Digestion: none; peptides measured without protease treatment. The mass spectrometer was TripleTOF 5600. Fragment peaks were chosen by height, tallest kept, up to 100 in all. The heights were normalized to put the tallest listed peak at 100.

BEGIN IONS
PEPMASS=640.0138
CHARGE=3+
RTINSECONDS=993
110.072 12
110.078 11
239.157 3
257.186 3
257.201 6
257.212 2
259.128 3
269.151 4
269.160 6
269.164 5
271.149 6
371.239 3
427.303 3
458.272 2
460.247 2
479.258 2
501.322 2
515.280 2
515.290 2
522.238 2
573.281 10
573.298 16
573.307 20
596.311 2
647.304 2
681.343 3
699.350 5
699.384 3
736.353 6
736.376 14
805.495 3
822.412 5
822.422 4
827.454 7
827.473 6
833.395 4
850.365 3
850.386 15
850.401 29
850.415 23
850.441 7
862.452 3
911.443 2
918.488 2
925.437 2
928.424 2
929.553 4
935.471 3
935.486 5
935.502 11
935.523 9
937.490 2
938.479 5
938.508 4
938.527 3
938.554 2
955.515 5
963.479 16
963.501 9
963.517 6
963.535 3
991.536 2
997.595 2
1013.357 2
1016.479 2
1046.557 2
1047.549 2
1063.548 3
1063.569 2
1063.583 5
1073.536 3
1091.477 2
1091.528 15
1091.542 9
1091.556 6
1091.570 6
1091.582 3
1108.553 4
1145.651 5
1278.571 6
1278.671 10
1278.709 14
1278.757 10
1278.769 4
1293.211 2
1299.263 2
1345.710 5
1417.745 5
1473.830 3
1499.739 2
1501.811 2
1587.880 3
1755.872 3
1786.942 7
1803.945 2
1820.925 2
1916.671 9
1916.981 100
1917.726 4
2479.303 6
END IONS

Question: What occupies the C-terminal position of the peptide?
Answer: Leucine or isoleucine (L/I)

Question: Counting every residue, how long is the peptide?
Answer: 16 residues in total.

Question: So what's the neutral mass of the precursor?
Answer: It comes to 1917.020 Da, via (m/z − 1.00728) × 3.

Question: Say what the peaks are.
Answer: 850.401 -> b7, 573.298 -> b5, 963.479 -> b8, 110.072 -> imm H, 1091.542 -> b9, 827.454 -> y7, 269.160 -> y2, 736.353 -> b6, 955.515 -> y8, 822.412 -> a7, 1345.710 -> y11, 935.486 -> a8, 822.422 -> y14-NH3 2+, 371.239 -> b3, 1063.548 -> a9, 681.343 -> y6-H2O, 1073.536 -> b9-H2O, 458.272 -> b4

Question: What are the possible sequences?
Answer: {"RTLSDYNIQKESTLHL": "90%"}

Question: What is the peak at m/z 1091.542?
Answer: Ion: b9. m/z: 1091.542. Corresponds to the first 9 residues (RTLSDYNIQ), charge 1+.

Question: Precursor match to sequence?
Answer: The calculated m/z equals 640.0058; accordingly, the error equals +12.5 ppm.